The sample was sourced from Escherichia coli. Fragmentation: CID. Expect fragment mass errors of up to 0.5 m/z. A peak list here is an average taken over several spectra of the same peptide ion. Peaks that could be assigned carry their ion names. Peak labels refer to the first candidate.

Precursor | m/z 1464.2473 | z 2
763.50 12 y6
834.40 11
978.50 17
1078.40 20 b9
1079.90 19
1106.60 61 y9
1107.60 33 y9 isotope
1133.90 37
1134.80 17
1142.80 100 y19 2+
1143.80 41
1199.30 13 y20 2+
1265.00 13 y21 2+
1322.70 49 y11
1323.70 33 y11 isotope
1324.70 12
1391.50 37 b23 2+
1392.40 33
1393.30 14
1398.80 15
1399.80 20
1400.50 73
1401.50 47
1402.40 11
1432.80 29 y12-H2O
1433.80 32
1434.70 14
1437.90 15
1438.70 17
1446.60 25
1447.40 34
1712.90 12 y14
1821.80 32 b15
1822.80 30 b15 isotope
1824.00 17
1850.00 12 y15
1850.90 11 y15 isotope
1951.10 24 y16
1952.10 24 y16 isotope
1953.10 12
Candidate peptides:
  NWVMIPHVTHFDKTDITELEAFRK [90%]
Elemental formula: C134H203N35O37S | Monoisotopic mass: 2926.4800 Da | Explained intensity: 50% | Cleavages seen: 10 of 23 | Source protein: Dihydrolipoyllysine-residue acetyltransferase component of pyruvate dehydrogenase complex (aceF, P06959) | Residues: 419-442 | Protein's organism: Escherichia coli